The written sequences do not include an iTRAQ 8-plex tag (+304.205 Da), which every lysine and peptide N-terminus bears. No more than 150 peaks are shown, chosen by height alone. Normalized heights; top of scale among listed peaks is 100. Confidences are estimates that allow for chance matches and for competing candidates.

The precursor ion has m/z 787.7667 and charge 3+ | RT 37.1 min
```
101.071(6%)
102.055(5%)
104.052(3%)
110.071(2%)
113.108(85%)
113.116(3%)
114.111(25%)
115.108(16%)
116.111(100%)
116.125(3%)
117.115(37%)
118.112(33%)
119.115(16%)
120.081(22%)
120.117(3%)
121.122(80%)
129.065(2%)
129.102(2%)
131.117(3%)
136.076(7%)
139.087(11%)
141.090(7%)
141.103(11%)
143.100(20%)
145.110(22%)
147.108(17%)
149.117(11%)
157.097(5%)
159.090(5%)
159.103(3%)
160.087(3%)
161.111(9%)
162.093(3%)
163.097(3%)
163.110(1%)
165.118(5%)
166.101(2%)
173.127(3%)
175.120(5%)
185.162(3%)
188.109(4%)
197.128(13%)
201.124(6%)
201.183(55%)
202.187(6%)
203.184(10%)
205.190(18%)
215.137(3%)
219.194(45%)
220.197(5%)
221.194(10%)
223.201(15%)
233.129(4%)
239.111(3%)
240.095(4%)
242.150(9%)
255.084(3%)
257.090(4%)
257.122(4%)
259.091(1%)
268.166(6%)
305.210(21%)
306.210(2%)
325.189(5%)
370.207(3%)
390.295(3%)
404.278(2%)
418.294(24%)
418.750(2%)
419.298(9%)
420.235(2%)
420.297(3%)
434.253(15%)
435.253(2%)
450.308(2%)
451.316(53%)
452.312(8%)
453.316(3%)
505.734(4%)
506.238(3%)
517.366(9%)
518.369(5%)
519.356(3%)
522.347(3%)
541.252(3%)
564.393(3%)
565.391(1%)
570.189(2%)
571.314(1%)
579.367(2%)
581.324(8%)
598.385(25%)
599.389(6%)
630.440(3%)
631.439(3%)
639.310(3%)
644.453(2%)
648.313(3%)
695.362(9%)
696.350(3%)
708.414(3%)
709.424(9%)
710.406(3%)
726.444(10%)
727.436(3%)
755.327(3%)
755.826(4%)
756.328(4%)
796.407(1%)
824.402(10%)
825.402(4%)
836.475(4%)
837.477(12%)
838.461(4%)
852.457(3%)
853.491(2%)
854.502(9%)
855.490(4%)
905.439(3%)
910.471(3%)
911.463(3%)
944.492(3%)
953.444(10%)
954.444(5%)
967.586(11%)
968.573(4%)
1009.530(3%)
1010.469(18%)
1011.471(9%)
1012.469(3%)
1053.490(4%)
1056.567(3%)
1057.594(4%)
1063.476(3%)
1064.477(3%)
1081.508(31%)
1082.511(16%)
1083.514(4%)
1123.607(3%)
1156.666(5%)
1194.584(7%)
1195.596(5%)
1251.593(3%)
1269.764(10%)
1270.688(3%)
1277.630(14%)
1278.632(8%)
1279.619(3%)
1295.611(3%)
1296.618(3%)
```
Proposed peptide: EFNEEGALTVLQQFK [0.99]
Modifications: only the fixed ones | Cleavages seen: 13 of 14 | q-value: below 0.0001 | Residues the ladder does not order: T9-V10
Assigned peaks: 101.071: Q immonium, 102.055: E immonium, 113.108: reporter, 113.116: reporter, 114.111: reporter, 115.108: reporter, 116.111: reporter, 117.115: reporter, 118.112: reporter, 119.115: reporter, 120.117: reporter, 121.122: reporter, 242.150: internal GAL, 305.210: whole tag, 306.210: whole tag iso1, 370.207: internal LQQ, 434.253: b1, 435.253: b1 iso1, 451.316: y1, 581.324: b2, 598.385: y2, 599.389: y2 iso1, 695.362: b3, 709.424: y3-NH3, 726.444: y3, 796.407: a4, 824.402: b4, 825.402: b4 iso1, 837.477: y4-NH3, 854.502: y4, 953.444: b5, 954.444: b5 iso1, 967.586: y5, 1010.469: b6, 1011.471: b6 iso1, 1012.469: b6 iso2, 1081.508: b7, 1082.511: b7 iso1, 1083.514: b7 iso2, 1194.584: b8, 1195.596: b8 iso1, 1277.630: b9-H2O, 1278.632: b9-H2O iso1

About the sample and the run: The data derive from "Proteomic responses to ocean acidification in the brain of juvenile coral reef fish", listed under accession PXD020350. Sample from Acanthochromis polyacanthus. Sample conditions: material: whole brain; time: juvenile, 5 weeks old; extract: protein, tryptic peptides, SCX fractionated; mixed channels: control and elevated CO2 (short-term, long-term, inter-generational) for sensitive and tolerant parental phenotypes. Peptides were generated by digestion with trypsin. Run on Q Exactive HF.